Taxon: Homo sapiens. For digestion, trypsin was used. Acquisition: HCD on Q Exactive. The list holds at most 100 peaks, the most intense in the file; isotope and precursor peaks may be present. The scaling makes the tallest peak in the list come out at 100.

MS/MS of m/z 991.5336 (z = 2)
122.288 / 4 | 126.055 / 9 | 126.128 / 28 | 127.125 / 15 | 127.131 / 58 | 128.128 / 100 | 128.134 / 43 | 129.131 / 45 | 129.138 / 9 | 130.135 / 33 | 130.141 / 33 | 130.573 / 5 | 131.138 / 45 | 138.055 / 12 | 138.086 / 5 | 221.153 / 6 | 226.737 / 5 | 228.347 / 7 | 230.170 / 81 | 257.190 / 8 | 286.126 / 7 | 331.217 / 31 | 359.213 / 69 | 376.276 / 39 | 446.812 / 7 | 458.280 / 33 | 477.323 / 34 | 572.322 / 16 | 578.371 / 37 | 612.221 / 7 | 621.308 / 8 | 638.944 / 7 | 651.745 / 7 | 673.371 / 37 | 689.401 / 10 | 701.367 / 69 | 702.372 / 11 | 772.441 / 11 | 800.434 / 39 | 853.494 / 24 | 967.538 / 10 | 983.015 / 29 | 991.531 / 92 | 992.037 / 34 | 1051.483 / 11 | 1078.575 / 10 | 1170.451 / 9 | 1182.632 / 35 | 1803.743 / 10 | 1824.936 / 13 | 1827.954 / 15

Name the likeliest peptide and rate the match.
(tmt)-EVNEVSQNFQTTK(tmt) (99%)

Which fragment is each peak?
376.276 y1; 477.323 y2; 578.371 y3; 853.494 y5; 967.538 y6; 1182.632 y8; 359.213 b1; 458.280 b2; 572.322 b3; 701.367 b4; 800.434 b5; 689.401 y4-17; 1078.575 y7-17; 331.217 a1; 673.371 a4; 772.441 a5; 983.015 p-17^2; 991.531 p^2; 230.170 whole tag; 126.128 reporter ion; 127.125 reporter ion; 127.131 reporter ion; 128.128 reporter ion; 128.134 reporter ion; 129.131 reporter ion; 129.138 reporter ion; 130.135 reporter ion; 130.141 reporter ion; 131.138 reporter ion; 702.372 b4+i; 992.037 p^2+i

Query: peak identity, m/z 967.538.
Ion: y6. m/z: 967.538. Corresponds to the last 6 residues (NFQTTK), charge 1+.

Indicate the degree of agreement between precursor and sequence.
Theoretical m/z 991.5334; mass error +0.2 ppm.

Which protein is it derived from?
Protein Niban 1 (NIBAN1, Q9BZQ8), residues 372 to 384.

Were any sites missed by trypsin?
No missed sites.